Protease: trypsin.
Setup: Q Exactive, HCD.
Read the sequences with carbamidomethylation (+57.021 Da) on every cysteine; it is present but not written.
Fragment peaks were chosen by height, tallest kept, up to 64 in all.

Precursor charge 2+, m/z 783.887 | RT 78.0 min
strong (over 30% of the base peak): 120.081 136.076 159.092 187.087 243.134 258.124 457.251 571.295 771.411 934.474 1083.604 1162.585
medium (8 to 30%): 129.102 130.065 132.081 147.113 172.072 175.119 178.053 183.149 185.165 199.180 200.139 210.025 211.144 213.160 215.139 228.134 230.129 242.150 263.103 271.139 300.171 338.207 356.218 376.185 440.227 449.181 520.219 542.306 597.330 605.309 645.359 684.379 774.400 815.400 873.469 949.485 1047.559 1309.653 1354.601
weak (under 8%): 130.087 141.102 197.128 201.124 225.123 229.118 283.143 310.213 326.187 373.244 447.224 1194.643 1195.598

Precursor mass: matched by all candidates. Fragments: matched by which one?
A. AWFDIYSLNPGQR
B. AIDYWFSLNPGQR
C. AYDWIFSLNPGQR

Candidate A. How many b and y ions match? 11 for A, 5 for B and 5 for C.

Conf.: confident
Ions assigned: 120.081 -> imm. F, 136.076 -> imm. Y, 159.092 -> imm. W, 175.119 -> y1, 200.139 -> LN-CO internal, 201.124 -> SL internal, 228.134 -> LN internal, 229.118 -> DI internal, 230.129 -> a2, 258.124 -> b2, 263.103 -> FD internal, 376.185 -> FDI internal, 440.227 -> y4-NH3, 449.181 -> WFD internal, 457.251 -> y4, 520.219 -> b4, 571.295 -> y5, 684.379 -> y6, 771.411 -> y7, 934.474 -> y8, 1047.559 -> y9, 1162.585 -> y10, 1309.653 -> y11